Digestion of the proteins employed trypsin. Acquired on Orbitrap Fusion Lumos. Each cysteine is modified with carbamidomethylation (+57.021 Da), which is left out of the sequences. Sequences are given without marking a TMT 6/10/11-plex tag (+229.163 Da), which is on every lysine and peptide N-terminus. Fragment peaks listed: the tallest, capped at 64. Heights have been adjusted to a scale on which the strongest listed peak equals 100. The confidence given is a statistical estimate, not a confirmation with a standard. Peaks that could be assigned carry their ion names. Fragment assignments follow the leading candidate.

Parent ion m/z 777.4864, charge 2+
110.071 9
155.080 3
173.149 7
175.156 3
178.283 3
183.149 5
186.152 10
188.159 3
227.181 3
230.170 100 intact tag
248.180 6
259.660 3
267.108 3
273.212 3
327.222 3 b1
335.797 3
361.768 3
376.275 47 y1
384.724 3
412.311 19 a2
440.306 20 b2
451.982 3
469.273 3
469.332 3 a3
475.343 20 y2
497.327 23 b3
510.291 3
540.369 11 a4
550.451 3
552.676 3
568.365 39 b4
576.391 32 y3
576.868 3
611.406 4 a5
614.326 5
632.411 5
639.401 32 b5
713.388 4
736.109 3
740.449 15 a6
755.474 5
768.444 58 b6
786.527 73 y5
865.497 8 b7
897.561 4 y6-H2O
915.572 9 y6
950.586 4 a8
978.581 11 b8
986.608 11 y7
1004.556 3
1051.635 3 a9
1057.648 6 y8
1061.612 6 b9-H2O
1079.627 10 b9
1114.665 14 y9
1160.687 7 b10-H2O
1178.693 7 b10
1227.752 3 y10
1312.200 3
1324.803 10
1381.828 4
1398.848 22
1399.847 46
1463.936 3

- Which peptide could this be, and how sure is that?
  PLGAAEPITVK (99%)

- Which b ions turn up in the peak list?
  b1, b2, b3, b4, b5, b6, b7, b8, b9 and b10.

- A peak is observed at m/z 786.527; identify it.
  m/z 786.527 is labelled y5, which refers to the last 5 residues (PITVK), charge 1+.

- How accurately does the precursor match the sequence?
  Theory gives m/z 777.4870; the error is then -0.8 ppm.

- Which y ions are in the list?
  y1, y2, y3, y5, y6, y7, y8, y9 and y10.